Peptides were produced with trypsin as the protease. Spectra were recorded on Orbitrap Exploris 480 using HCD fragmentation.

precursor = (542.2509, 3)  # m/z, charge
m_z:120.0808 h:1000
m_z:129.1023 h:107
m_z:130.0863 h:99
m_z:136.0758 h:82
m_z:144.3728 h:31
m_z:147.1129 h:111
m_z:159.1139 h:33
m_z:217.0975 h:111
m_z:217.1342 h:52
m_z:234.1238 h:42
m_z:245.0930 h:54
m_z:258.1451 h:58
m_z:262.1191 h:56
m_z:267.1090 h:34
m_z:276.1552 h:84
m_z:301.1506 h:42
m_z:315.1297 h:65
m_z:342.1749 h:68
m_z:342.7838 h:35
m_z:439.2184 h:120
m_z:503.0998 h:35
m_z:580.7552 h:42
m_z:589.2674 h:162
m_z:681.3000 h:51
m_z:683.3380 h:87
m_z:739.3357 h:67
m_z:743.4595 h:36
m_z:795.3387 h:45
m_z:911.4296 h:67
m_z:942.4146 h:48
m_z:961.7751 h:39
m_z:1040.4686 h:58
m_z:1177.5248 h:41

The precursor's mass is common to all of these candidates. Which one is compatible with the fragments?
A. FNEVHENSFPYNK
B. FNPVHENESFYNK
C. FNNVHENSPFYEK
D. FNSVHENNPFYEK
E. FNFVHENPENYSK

Pick D, FNSVHENNPFYEK. For the b and y ions, the match counts are 3 for A, 3 for B, 8 for C, 12 for D and 3 for E.

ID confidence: 99%
Fragment ions: imm F 120.08; y9++ 589.27; y3 439.22; y1 147.11; y1-H2O 129.10; y1-NH3 130.09; y5 683.34; y2 276.16; imm Y 136.08; y5++ 342.17; y12++ 739.34; y7 911.43; y8 1040.47; y2-H2O 258.15; b2 262.12; b2-NH3 245.09; b8 942.41; y9-NH3++ 580.76; int NSV 301.15; a2 234.12; y9 1177.52; int HE 267.11